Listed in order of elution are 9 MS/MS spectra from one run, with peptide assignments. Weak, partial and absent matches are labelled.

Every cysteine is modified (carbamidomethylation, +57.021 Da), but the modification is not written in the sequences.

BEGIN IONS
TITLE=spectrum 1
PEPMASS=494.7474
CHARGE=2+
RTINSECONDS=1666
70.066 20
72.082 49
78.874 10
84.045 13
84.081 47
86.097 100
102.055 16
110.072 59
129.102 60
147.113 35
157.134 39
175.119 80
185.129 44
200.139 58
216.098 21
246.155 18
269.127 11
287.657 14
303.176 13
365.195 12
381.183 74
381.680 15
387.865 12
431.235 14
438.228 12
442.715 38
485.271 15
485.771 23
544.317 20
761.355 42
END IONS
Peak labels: immonium P (70.066), immonium Q-NH3 (84.045), immonium L/I (86.097), y1 (175.119), y2 (303.176), y3 (431.235), y4 (544.317)
Putative IDs:
1) TMPDIQQR	80%
Measured neutral mass: 987.480 Da

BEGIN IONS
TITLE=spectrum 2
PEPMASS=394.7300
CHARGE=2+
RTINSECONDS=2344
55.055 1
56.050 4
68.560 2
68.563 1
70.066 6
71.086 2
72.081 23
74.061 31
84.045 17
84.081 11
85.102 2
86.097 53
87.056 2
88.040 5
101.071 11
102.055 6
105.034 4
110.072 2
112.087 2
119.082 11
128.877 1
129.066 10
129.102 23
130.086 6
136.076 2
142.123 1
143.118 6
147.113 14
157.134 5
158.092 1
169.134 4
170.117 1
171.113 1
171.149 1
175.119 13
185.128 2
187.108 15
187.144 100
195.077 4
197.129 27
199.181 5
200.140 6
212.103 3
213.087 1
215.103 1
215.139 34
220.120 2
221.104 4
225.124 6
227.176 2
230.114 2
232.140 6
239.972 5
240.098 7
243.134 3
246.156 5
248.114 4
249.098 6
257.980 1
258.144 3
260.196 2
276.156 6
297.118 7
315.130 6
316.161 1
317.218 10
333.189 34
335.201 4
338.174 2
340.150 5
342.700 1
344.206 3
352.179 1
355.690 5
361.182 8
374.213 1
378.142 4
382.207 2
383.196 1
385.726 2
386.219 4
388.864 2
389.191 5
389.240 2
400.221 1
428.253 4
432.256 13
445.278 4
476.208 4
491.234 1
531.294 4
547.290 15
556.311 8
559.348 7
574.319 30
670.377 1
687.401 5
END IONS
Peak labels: a1 (74.061), immonium E-H2O (84.045), immonium K-NH3 (84.081), immonium L/I (86.097), immonium Q (101.071), immonium E (102.055), y1-H2O (129.102), y1-NH3 (130.086), int(GL-CO) (143.118), y1 (147.113), int(GL) (171.113), a2 (187.144), b2-H2O (197.129), b2 (215.139), int(LE-H2O) (225.124), int(LE) (243.134), y2 (260.196), int(EQG-H2O) (297.118), int(EQG) (315.130), y3 (317.218), y6-H2O++ (335.201), y6++ (344.206), parent-H2O++ (385.726), parent-NH3++ (386.219), y4-NH3 (428.253), y4 (445.278), y5-H2O (556.311), y5 (574.319), y6-NH3 (670.377), y6 (687.401)
Putative IDs:
1) TLEQGLK	95%
Explained intensity: 58% | Bonds covered: 6 of 6 | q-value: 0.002 | Protein: Alanine--tRNA ligase (alaS, Q9I553) | Measured neutral mass: 787.445 Da

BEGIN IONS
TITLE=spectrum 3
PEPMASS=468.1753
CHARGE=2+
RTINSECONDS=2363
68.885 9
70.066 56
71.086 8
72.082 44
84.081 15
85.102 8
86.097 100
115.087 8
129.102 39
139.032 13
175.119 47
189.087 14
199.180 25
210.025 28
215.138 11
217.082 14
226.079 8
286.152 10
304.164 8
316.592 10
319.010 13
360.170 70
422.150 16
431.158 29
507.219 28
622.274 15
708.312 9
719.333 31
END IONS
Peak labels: no assignments
Putative IDs: unassigned
Measured neutral mass: 934.336 Da

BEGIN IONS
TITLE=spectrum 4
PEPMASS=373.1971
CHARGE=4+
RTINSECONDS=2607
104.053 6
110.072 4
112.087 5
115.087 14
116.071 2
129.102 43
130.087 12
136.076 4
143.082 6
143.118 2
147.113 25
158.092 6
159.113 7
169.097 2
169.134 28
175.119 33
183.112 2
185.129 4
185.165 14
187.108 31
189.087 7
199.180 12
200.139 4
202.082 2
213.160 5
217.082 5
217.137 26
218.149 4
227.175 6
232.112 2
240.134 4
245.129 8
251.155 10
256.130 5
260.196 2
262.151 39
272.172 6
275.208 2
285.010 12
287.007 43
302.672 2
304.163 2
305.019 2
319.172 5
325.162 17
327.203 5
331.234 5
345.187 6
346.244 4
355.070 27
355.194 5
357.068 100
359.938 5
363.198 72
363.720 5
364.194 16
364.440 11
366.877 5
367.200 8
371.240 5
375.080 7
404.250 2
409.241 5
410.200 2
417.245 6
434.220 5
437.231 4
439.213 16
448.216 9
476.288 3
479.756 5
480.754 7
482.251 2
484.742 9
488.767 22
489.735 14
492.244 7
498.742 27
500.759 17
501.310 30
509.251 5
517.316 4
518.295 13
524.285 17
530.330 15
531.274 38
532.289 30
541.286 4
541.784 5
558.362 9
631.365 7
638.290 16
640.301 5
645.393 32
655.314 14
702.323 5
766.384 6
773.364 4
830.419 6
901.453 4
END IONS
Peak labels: no assignments
Putative IDs: none found
Measured neutral mass: 1488.759 Da

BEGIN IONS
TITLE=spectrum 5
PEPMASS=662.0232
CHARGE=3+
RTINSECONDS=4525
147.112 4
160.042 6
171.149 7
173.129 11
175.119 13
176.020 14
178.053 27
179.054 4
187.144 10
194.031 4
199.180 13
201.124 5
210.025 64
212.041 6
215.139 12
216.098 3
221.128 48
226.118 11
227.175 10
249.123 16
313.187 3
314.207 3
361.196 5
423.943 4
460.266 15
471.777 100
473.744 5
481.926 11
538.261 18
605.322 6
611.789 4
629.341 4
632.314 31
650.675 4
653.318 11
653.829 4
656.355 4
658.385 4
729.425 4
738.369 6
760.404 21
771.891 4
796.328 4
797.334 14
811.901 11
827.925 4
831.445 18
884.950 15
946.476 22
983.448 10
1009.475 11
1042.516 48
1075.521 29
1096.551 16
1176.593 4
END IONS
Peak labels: a2 (171.149), y1 (175.119), b3 (313.187), y9++ (471.777), b6-NH3 (653.318), y6 (658.385), y7 (729.425), y15-NH3++ (827.925), y16-NH3++ (884.950), b9 (1042.516)
Putative IDs:
1) VVNIDERTDGRAPSVISR	80%
Measured neutral mass: 1983.048 Da

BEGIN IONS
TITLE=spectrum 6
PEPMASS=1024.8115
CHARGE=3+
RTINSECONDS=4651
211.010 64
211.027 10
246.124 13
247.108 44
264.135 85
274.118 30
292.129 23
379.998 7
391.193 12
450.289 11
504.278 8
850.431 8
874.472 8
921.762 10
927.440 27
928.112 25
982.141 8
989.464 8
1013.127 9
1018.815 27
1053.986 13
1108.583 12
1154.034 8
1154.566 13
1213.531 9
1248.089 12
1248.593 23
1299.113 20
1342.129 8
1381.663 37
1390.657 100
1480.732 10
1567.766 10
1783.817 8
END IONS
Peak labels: no assignments
Putative IDs: no peptide assigned
Measured neutral mass: 3071.413 Da
Part of the spectrum fits: QYPSTSTTVEGHTDSVGTDAYNQKLSER/3 at m/z 1024.47, with b2 (292.129), y3 (391.193), y4 (504.278), y7 (874.472), y12 (1381.663), y13 (1480.732), y14 (1567.766)

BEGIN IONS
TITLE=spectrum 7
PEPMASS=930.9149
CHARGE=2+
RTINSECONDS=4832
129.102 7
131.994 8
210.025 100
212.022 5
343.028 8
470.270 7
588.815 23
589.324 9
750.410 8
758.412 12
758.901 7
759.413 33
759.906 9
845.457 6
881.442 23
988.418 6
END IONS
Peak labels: b5 (470.270)
Putative IDs:
1) VEAGLVEETDFDDEHR	35%
Measured neutral mass: 1859.815 Da

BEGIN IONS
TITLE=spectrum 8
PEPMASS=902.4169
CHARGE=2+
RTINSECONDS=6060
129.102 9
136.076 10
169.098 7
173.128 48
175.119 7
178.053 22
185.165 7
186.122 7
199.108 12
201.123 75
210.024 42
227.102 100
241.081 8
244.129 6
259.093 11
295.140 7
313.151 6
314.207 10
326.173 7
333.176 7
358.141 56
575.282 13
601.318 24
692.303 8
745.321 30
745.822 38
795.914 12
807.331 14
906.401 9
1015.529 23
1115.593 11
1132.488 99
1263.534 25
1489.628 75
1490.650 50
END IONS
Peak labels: no assignments
Putative IDs: unknown
Measured neutral mass: 1802.819 Da

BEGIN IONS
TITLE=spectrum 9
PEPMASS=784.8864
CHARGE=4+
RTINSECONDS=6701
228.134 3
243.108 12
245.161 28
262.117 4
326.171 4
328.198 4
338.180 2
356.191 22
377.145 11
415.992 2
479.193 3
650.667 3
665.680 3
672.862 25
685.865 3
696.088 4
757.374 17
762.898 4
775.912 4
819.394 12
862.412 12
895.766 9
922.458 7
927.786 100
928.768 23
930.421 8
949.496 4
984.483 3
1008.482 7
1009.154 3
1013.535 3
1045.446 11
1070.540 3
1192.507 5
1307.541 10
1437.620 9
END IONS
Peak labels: b3 (228.134), int(GGQ) (243.108), int(PVE) (326.171), a4 (328.198), b4-H2O (338.180), b4 (356.191), y12++ (672.862), y20+++ (757.374), y21+++ (819.394), y22+++ (862.412), y24+++ (927.786), y17++ (949.496), y27+++ (1008.482)
Putative IDs:
1) LGGQPVEWPCDRPQGDNREALAESVSLR	90%
Explained intensity: 58% | Bonds covered: 8 of 27 | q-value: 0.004 | Protein: PvdL (pvdL, Q9I157) | Measured neutral mass: 3135.516 Da

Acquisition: Organism: Pseudomonas aeruginosa PAO1. The study asks how Pseudomonas aeruginosa changes its proteome when it senses siderophores made by other microbes (xenosiderophores). PAO1 was grown under iron starvation with or without different xenosiderophores, and cell lysates were analysed by shotgun proteomics in biological triplicates. Recorded for this sample: strain: PAO1; material: cell lysate; medium: iron-starvation medium. Digested with trypsin. Run on Q Exactive.